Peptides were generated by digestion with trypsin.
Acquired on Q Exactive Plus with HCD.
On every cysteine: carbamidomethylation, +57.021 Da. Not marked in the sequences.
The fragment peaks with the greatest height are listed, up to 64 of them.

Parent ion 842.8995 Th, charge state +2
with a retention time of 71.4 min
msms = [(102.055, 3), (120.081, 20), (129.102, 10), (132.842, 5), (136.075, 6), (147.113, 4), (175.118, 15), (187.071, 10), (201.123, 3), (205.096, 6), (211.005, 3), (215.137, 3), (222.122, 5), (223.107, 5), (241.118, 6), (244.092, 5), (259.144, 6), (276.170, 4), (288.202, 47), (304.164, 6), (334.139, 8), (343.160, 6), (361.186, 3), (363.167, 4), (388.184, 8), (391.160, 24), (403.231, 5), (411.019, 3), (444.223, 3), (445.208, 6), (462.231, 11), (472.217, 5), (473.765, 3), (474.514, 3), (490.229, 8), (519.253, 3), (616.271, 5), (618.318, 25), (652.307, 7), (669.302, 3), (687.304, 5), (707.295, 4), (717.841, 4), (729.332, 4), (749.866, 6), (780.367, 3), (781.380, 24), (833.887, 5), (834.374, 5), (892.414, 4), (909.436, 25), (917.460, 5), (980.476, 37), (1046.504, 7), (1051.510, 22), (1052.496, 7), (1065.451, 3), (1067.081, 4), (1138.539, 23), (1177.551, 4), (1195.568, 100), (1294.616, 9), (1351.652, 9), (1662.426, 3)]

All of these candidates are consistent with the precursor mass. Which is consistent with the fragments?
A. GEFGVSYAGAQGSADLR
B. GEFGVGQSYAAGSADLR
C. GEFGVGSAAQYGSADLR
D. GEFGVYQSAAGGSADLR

Candidate C. Ion types: b and y; matched: 12 for A, 14 for B, 16 for C and 12 for D.

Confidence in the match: 99%
Peaks accounted for:
102.055	imm(E)
120.081	imm(F)
136.075	imm(Y)
175.118	y1
187.071	b2
205.096	int. FG
288.202	y2
304.164	int. FGV
334.139	b3
361.186	int. FGVG
363.167	a4
391.160	b4
403.231	y3
462.231	a5
472.217	b5-H2O
490.229	b5
616.271	b7-H2O
618.318	y6
687.304	b8-H2O
749.866	y15^2+
781.380	y7
833.887	p-H2O^2+
892.414	y8-NH3
909.436	y8
980.476	y9
1051.510	y10
1138.539	y11
1177.551	y12-H2O
1195.568	y12
1351.652	y14